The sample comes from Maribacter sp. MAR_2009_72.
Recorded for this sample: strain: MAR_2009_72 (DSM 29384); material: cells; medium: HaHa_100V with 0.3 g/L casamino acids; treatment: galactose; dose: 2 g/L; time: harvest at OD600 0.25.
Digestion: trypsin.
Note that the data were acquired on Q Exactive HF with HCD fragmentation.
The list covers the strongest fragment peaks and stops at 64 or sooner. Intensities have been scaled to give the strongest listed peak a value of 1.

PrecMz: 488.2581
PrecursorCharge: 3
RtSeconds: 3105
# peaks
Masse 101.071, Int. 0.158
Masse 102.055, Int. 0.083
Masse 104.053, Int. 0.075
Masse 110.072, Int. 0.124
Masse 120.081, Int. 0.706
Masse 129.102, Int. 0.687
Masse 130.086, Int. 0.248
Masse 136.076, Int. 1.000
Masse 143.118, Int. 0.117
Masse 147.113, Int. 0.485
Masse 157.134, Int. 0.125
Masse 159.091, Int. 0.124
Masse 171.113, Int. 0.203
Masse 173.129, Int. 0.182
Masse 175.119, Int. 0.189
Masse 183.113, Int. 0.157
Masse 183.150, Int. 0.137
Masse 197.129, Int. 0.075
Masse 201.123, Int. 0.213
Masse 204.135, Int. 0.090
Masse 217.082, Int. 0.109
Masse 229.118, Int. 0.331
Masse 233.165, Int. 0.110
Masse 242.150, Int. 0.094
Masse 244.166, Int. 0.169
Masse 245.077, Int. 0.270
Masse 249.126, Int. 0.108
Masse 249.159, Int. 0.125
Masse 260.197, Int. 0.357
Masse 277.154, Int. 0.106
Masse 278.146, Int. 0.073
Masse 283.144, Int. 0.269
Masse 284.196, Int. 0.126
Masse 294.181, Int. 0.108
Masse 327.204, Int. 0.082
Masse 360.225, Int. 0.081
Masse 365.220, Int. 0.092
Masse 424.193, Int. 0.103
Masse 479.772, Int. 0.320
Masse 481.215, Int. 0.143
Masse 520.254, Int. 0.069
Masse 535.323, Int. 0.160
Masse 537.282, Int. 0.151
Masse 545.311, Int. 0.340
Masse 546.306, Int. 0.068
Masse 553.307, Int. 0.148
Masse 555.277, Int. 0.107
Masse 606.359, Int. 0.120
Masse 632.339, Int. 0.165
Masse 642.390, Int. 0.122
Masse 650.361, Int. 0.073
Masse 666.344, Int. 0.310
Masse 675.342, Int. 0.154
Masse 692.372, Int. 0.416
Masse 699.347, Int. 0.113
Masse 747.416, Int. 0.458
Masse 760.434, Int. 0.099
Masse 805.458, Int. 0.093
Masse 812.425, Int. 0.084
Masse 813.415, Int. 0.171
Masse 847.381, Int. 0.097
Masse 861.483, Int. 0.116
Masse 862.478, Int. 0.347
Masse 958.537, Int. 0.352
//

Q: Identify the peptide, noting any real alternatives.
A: LDEFPTKGWEIK
Est. probability: 0.99

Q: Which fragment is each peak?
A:
102.055	imm E
120.081	imm F
129.102	y1-18
130.086	y1-17
147.113	y1
159.091	imm W
201.123	a2
229.118	b2
260.197	y2
327.204	int PTK
479.772	y8^2
553.307	y9^2
632.339	y5
675.342	y11^2
699.347	int PTKGWE
760.434	y6
813.415	b7-18
861.483	y7
958.537	y8

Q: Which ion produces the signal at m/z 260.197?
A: At m/z 260.197 the ion is y2, which denotes the last 2 residues (IK), charge 1+.